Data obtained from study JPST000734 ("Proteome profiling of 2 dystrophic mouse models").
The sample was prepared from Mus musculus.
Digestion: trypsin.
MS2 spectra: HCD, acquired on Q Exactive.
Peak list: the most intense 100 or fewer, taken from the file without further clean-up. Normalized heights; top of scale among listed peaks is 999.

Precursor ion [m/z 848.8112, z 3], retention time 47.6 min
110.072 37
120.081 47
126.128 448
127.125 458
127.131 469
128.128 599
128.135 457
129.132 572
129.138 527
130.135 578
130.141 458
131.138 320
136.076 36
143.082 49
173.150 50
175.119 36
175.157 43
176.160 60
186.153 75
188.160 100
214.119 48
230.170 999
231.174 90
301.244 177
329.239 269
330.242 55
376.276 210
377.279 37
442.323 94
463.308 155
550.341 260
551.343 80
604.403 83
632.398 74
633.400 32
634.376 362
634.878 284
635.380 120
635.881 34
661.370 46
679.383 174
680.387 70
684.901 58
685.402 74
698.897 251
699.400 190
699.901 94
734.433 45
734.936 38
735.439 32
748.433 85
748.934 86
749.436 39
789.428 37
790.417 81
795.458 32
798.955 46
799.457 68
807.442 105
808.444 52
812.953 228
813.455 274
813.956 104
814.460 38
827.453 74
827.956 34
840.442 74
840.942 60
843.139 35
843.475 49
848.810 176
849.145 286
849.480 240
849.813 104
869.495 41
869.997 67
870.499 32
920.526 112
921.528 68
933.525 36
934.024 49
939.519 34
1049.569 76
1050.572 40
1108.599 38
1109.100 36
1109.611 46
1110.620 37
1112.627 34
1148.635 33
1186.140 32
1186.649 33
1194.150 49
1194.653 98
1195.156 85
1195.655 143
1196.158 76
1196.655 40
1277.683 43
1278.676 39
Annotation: {"376.276": "y1 +K[TMT6plex]", "463.308": "y2 +S", "550.341": "y3 +S", "679.383": "y4 +E", "807.442": "y5 +Q", "920.526": "y6 +I", "1049.569": "y7 +E", "1148.635": "y8 +V", "1277.683": "y9 +E", "1108.599": "y14^2", "329.239": "b1 +[TMT6plex]-V", "442.323": "b2 +L", "632.398": "b3 +W[Trp->Kynurenin]", "795.458": "b4 +Y", "634.376": "b6^2 +K[TMT6plex]D", "698.897": "b7^2 +E", "748.433": "b8^2 +V", "812.953": "b9^2 +E", "869.495": "b10^2 +I", "933.525": "b11^2 +Q", "661.370": "y4-18", "789.428": "y5-18", "790.417": "y5-17", "301.244": "a1", "604.403": "a3", "843.139": "precursor-17^3", "848.810": "precursor^3", "136.076": "imm. Y", "230.170": "cleaved tag", "126.128": "reporter", "127.125": "reporter", "127.131": "reporter", "128.128": "reporter", "128.135": "reporter", "129.132": "reporter", "129.138": "reporter", "130.135": "reporter", "130.141": "reporter", "131.138": "reporter", "231.174": "cleaved tag M+1", "330.242": "b1 M+1", "377.279": "y1 M+1", "551.343": "y3 M+1", "633.400": "b3 M+1", "634.878": "b6^2 M+1", "635.380": "b6^2 M+2", "635.881": "b6^2 M+3", "680.387": "y4 M+1", "699.400": "b7^2 M+1", "699.901": "b7^2 M+2", "748.934": "b8^2 M+1", "749.436": "b8^2 M+2", "808.444": "y5 M+1", "813.455": "b9^2 M+1", "813.956": "b9^2 M+2", "814.460": "b9^2 M+3", "843.475": "precursor-17^3 M+1", "849.145": "precursor^3 M+1", "849.480": "precursor^3 M+2", "849.813": "precursor^3 M+3", "869.997": "b10^2 M+1", "870.499": "b10^2 M+2", "921.528": "y6 M+1", "934.024": "b11^2 M+1", "1050.572": "y7 M+1", "1109.100": "y14^2 M+1", "1109.611": "y14^2 M+2", "1278.676": "y9 M+1"}
Potential peptides:
1. [TMT6plex]-VLW[Trp->Kynurenin]YK[TMT6plex]DEVEIQESSK[TMT6plex]	90%
Precursor error: +1.0 ppm | Share of listed intensity explained: 87% | Bond coverage: 13 of 14 | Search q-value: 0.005 | Protein match: Titin (Ttn, A2ASS6) | Protein positions: 8225-8239 | Observed mass: 2543.412 Da